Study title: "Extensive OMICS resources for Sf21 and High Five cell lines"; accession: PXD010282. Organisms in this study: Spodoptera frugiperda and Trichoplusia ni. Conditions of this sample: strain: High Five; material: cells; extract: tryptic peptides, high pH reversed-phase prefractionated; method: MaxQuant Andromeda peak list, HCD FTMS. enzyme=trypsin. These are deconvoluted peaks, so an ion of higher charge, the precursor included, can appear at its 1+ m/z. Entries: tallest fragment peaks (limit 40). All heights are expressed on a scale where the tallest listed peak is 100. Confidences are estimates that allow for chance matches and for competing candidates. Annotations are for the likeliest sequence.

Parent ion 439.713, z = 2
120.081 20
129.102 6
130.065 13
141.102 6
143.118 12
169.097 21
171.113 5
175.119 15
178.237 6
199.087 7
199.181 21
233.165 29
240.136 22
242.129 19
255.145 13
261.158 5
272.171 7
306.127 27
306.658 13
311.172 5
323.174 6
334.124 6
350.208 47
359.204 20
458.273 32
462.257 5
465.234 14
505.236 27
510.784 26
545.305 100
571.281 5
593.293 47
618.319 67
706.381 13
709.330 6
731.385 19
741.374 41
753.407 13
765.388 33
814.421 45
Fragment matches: 175.119: y1, 272.171: y2, 359.204: y3, 458.273: y4, 545.305: y5, 731.385: y6, 334.124: b2, 255.145: y2-17, 306.127: a2
Interpretation: M(+15.99)WSVSPR (confidence 99%)
Molecular formula: C38H59N11O11S
Bond coverage: 6 of 6
Neutral mass: 877.411 Da
Residues whose order the peaks leave open: none